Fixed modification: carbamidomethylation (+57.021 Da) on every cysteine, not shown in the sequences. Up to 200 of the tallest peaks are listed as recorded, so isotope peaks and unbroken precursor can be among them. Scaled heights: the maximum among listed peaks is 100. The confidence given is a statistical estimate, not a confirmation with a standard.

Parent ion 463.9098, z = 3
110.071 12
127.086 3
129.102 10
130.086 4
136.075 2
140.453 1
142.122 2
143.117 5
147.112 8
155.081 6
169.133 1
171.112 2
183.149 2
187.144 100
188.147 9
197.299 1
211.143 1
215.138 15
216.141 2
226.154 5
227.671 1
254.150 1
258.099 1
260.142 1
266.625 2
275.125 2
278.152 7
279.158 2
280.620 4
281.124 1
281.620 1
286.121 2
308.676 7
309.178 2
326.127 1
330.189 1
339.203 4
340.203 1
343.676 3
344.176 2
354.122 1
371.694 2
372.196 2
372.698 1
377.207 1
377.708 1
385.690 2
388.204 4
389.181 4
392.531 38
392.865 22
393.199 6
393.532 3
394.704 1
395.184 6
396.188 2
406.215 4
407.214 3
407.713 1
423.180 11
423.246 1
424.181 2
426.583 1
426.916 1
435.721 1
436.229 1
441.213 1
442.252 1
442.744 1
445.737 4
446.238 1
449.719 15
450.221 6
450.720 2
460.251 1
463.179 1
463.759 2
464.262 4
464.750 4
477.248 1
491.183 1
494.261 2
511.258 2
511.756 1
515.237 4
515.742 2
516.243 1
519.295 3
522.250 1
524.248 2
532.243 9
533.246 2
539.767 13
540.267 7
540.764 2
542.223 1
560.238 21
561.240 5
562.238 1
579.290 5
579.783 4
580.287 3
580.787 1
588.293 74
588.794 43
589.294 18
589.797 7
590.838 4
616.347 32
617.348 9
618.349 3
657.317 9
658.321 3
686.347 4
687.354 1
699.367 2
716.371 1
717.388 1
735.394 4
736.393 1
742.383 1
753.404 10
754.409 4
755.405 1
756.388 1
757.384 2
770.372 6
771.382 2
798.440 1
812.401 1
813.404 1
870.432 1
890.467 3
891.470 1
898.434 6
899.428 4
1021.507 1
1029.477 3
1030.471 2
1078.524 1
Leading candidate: TLPGMHHPIQMK, 99%
Modified residues: none; Formula: C61H100N18O15S2; Calculated monoisotopic mass: 1388.7057 Da; Mass error: +1.3 ppm; Explained intensity: 75%; Bonds covered: 10 of 11; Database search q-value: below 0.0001; Precursor neutral mass: 1388.708 Da; Residues the ladder does not order: T1-L2
Ion assignments: 110.071 = imm. H | 127.086 = internal PG-CO | 129.102 = y1-H2O | 130.086 = y1-NH3 | 147.112 = y1 | 155.081 = internal PG | 183.149 = internal LP-CO | 187.144 = a2 | 188.147 = a2 iso1 | 211.143 = internal LP | 215.138 = b2 | 216.141 = b2 iso1 | 260.142 = y2-H2O | 275.125 = internal HH | 278.152 = y2 | 279.158 = y2 iso1 | 286.121 = internal PGM | 308.676 = y5^2 | 309.178 = y5^2 iso1 | 326.127 = internal GMH | 339.203 = internal PIQ | 340.203 = internal PIQ iso1 | 377.207 = y6^2 | 377.708 = y6^2 iso1 | 388.204 = y3-H2O | 389.181 = y3-NH3 | 392.531 = y10^3 | 392.865 = y10^3 iso1 | 393.199 = y10^3 iso2 | 393.532 = y10^3 iso3 | 406.215 = y3 | 423.180 = internal PGMH | 424.181 = internal PGMH iso1 | 445.737 = y7^2 | 446.238 = y7^2 iso1 | 511.258 = y8^2 | 511.756 = y8^2 iso1 | 519.295 = y4 | 539.767 = y9^2 | 540.267 = y9^2 iso1 | 540.764 = y9^2 iso2 | 560.238 = internal PGMHH | 561.240 = internal PGMHH iso1 | 562.238 = internal PGMHH iso2 | 579.783 = y10-NH3^2 | 580.287 = y10-NH3^2 iso1 | 580.787 = y10-NH3^2 iso2 | 588.293 = y10^2 | 588.794 = y10^2 iso1 | 589.294 = y10^2 iso2 | 589.797 = y10^2 iso3 | 616.347 = y5 | 617.348 = y5 iso1 | 618.349 = y5 iso2 | 753.404 = y6 | 754.409 = y6 iso1 | 755.405 = y6 iso2 | 890.467 = y7 | 891.470 = y7 iso1 | 1021.507 = y8 | 1078.524 = y9

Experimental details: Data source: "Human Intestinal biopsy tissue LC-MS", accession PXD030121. Species sampled: Homo sapiens. Recorded for this sample: material: colon biopsy tissue; clinical group: severe ulcerative colitis; treatment: none (no infliximab history). Digestion: trypsin. Mass spectrometer Orbitrap Exploris 480, fragmentation HCD.